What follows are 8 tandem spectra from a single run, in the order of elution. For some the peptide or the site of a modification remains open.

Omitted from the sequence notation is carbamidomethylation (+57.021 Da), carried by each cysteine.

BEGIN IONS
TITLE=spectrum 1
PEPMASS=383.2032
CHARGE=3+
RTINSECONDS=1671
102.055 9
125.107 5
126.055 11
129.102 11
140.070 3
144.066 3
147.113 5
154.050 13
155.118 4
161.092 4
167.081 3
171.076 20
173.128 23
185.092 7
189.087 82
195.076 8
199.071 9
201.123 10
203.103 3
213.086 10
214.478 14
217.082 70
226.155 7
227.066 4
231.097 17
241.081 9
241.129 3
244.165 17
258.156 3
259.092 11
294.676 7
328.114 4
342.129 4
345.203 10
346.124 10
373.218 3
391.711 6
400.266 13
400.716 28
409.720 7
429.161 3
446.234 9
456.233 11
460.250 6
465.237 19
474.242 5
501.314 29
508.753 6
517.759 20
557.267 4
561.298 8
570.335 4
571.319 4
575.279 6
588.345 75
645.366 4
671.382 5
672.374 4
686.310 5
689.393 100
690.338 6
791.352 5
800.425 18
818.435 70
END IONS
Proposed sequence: LSEETSTRPK (99%)
Share of listed intensity explained: 83%
Peak assignments: 102.055 E immonium, 129.102 y1-H2O, 147.113 y1, 161.092 int TS-CO, 171.076 int TS-H2O, 173.128 a2, 189.087 int TS, 199.071 int SE-H2O, 201.123 b2, 203.103 int ET-CO, 213.086 int ET-H2O, 217.082 int SE, 226.155 y2-H2O, 231.097 int ET, 241.081 int EE-H2O, 244.165 y2, 258.156 int TR, 259.092 int EE, 294.676 y5++, 328.114 int SEE-H2O, 345.203 y6++, 346.124 int SEE, 400.266 y3, 400.716 y7-H2O++, 409.720 y7++, 446.234 int TSTR, 465.237 y8-H2O++, 474.242 y8++, 501.314 y4, 508.753 y9-H2O++, 517.759 y9++, 570.335 y5-H2O, 571.319 y5-NH3, 588.345 y5, 671.382 y6-H2O, 689.393 y6, 800.425 y7-H2O, 818.435 y7

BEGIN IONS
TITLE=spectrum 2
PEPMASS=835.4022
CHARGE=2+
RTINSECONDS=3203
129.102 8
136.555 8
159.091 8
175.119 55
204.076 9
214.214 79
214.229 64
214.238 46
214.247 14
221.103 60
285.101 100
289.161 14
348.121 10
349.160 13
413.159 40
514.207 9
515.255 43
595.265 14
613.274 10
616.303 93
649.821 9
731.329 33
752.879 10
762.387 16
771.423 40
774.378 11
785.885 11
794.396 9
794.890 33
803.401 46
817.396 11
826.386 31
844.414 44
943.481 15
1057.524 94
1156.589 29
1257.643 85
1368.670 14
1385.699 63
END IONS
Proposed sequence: M[+15.9949]HNPVEVIDTPENR isolated at M+3 (95%)
Share of listed intensity explained: 37%
Peak assignments: 175.119 y1, 221.103 b2-CH4SO, 285.101 b2, 289.161 y2, 349.160 int HNP, 515.255 y4, 595.265 b5, 616.303 y5, 731.329 y6, 844.414 y7, 943.481 y8

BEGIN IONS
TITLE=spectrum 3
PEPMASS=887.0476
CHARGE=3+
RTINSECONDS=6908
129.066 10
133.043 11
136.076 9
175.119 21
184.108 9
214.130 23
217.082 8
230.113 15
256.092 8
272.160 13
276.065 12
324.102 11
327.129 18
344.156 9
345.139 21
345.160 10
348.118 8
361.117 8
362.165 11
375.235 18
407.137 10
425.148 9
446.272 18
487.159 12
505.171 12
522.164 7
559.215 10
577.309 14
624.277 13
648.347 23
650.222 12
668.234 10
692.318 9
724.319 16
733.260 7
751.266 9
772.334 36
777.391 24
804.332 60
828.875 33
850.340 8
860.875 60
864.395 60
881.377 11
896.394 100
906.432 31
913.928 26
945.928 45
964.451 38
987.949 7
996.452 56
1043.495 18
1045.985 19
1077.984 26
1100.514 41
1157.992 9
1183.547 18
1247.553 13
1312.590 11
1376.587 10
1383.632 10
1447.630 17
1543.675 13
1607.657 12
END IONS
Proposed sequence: AGTS[+27.9949]CYTVALCAEM[+15.9949]GHEEAMASIR (85%)
Share of listed intensity explained: 91%
Peak assignments: 129.066 b2, 133.043 C(cam) immonium, 136.076 Y immonium, 175.119 y1, 217.082 int TS[+27.9949], 230.113 b3, 272.160 int TVA, 276.065 int S[+27.9949]C, 324.102 int CY, 327.129 b4-H2O, 345.139 b4, 345.160 int ALC, 361.117 int CAE, 375.235 y3, 407.137 int CYT-H2O, 425.148 int CYT, 446.272 y4, 487.159 b5-H2O, 505.171 b5, 577.309 y5, 624.277 y11++, 648.347 y6, 650.222 b6-H2O, 668.234 b6, 692.318 y13-CH4SO++, 724.319 y13++, 751.266 b7-H2O, 772.334 y14-CH4SO++, 777.391 y7, 804.332 y14++, 828.875 y15-CH4SO++, 850.340 b8-H2O, 860.875 y15++, 864.395 y16-CH4SO++, 881.377 precursor-NH3+++, 896.394 y16++, 906.432 y8, 913.928 y17-CH4SO++, 945.928 y17++, 964.451 y18-CH4SO++, 996.452 y18++, 1043.495 y9, 1045.985 y19-CH4SO++, 1077.984 y19++, 1100.514 y10, 1157.992 y20++, 1183.547 y11-CH4SO, 1247.553 y11, 1312.590 y12-CH4SO, 1376.587 y12, 1383.632 y13-CH4SO, 1447.630 y13, 1607.657 y14

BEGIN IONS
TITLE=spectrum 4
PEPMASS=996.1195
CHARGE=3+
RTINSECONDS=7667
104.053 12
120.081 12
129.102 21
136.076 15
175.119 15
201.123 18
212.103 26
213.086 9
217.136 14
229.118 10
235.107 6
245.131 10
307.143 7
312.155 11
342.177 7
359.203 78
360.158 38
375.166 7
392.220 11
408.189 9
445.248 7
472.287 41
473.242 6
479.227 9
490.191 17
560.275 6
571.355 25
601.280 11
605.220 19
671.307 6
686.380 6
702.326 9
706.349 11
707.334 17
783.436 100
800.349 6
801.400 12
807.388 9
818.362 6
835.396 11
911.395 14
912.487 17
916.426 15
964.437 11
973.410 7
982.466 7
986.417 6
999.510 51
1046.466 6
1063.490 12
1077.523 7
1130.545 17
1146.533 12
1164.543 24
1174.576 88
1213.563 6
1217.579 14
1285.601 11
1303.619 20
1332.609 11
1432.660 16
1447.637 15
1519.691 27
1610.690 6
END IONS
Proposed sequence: DLEKDTVDFTPNYDDSMSEPDVLPSR isolated at M+1 (99%)
Share of listed intensity explained: 63%
Peak assignments: 104.053 M immonium, 120.081 F immonium, 136.076 Y immonium, 175.119 y1, 201.123 a2, 212.103 int PN, 213.086 int PD, 229.118 b2, 312.155 int PDV, 342.177 y3-NH3, 359.203 y3, 375.166 int PNY, 392.220 y7++, 472.287 y4, 490.191 int PNYD, 571.355 y5, 601.280 b5, 605.220 int PNYDD, 686.380 y6, 702.326 b6, 783.436 y7, 801.400 b7, 818.362 b14-H2O++, 911.395 y16++, 912.487 y8, 916.426 b8, 999.510 y9, 1046.466 b9-NH3, 1063.490 b9, 1130.545 y10, 1146.533 b10-H2O, 1164.543 b10, 1217.579 y11, 1332.609 y12, 1447.637 y13, 1610.690 y14

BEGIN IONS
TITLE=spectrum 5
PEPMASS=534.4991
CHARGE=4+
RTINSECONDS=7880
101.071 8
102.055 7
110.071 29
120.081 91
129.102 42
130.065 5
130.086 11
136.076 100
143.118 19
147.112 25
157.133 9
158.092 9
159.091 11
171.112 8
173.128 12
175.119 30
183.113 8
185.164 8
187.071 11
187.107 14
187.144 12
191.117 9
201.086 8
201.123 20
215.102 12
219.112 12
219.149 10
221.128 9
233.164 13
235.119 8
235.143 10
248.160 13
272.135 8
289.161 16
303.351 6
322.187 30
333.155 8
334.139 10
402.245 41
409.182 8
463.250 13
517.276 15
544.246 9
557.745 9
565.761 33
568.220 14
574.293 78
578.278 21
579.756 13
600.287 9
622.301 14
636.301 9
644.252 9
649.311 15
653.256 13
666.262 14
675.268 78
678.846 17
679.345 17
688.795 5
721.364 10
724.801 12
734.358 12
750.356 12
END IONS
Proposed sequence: VDVFTPEDHVGDVIGDLNR plus a calcium ion in place of two protons (+37.947 Da), site not determined (40%)
Peak assignments: 102.055 E immonium, 110.071 H immonium, 120.081 F immonium, 158.092 y1-NH3, 175.119 y1, 187.107 a2, 215.102 b2, 272.135 y2-NH3, 289.161 y2, 402.245 y3, 409.182 int DHVG, 517.276 y4, 574.293 y5, 666.262 b12-H2O++, 675.268 b12++, 724.801 b13++

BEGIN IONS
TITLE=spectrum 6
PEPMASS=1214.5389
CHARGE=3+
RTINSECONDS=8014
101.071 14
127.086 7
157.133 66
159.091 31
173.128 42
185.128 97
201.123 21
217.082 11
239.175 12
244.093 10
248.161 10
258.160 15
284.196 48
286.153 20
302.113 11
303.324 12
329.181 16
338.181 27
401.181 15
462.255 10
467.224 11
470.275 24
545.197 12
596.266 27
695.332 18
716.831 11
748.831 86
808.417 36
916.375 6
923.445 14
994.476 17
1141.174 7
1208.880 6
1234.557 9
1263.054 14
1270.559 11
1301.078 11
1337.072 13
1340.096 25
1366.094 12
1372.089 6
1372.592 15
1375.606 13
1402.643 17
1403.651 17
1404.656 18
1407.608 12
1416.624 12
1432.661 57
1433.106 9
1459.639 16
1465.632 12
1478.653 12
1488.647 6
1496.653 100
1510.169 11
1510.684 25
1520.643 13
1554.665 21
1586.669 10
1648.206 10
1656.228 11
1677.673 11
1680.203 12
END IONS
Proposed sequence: AIVWDQDAAM[+15.9949]GSNYHVEEIPEDMVEISET[+27.9949]YR (40%)
Peak assignments: 101.071 Q immonium, 157.133 a2, 159.091 W immonium, 173.128 int IS-CO, 185.128 b2, 201.123 int IS, 217.082 int SE, 244.093 int DQ, 258.160 int VW-CO, 284.196 b3, 286.153 int VW, 302.113 int WD, 338.181 y2, 401.181 int VWD, 467.224 y3, 470.275 b4, 545.197 int WDQD, 596.266 y4, 748.831 y12++, 1234.557 y20++, 1263.054 y21++, 1270.559 y10, 1340.096 y23-CH4SO++, 1372.089 y23++, 1372.592 y23++ isotope, 1375.606 y24-CH4SO++, 1407.608 y24++, 1478.653 y12-H2O, 1496.653 y12, 1520.643 b14-H2O, 1554.665 y27-CH4SO++, 1586.669 y27++

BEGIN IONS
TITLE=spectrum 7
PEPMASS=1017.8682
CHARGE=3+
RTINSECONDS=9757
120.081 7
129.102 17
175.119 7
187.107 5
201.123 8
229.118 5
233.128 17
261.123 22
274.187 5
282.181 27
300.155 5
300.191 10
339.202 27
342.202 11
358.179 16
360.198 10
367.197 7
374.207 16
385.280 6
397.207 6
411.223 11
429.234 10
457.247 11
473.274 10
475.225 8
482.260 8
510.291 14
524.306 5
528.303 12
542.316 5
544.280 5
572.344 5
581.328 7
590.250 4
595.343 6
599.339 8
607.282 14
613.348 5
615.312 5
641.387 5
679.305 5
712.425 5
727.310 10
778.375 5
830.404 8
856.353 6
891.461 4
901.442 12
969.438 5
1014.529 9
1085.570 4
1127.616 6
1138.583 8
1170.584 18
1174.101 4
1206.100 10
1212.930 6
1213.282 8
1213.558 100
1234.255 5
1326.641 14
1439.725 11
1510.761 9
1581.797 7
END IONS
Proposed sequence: VTLIDISPLMVSGAAAALIPFLEHDDANR isolated at M+2 (50%) / VTLIDIAPLMVSGSAAALIPFLEHDDANR isolated at M+2 (40%)
More than one sequence is compatible with the scan.
Peak assignments, taking the likeliest candidate: 120.081 F immonium, 175.119 y1, 201.123 b2, 342.202 int LID, 360.198 y3, 429.234 int IDIS, 475.225 y4, 524.306 b5-H2O, 542.316 b5, 590.250 y5, 607.282 y10++, 727.310 y6, 856.353 y7, 969.438 y8, 1213.558 y10, 1326.641 y11, 1439.725 y12, 1510.761 y13, 1581.797 y14

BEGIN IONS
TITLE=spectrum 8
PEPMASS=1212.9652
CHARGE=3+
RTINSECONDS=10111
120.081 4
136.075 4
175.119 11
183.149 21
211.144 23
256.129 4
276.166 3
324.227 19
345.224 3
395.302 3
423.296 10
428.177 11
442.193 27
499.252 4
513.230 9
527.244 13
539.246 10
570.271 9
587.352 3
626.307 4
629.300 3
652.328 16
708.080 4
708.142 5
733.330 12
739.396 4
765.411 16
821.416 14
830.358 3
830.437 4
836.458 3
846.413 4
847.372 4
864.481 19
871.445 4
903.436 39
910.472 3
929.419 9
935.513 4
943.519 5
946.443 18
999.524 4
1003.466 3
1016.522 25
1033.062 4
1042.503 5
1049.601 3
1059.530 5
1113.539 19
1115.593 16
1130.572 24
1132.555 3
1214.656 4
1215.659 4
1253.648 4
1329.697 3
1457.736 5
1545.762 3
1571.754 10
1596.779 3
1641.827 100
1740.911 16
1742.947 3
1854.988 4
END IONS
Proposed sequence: LMMSTNNILSPANGEPIIVPSQDVVLGLYYMTR (90%)
Share of listed intensity explained: 56%
Peak assignments: 136.075 Y immonium, 175.119 y1, 183.149 int PI-CO, 211.144 int PI, 256.129 int SPA, 276.166 y2, 324.227 int PII, 423.296 int PIIV, 428.177 int PSQD, 527.244 int PSQDV, 570.271 y4, 733.330 y5, 821.416 y14++, 846.413 y6, 903.436 y7, 1016.522 y8, 1115.593 y9, 1214.656 y10, 1215.659 y10 isotope, 1329.697 y11, 1457.736 y12, 1641.827 y14, 1740.911 y15

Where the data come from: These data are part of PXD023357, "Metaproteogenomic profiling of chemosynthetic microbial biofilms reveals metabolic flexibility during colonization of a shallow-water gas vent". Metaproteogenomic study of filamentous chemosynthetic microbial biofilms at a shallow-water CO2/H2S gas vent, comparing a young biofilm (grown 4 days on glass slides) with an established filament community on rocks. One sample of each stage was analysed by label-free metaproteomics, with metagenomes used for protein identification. Sample details: organism: microbial mat metagenome (Epsilon- and Gammaproteobacteria); material: filamentous microbial biofilm; setting: shallow-water marine gas vent, about 3 m depth; extract: total protein, Laemmli buffer and urea, in-gel trypsin digest; method: label-free nanoLC-MS/MS, C18, Q Exactive HF, data-dependent acquisition. Peptides were produced with trypsin as the protease.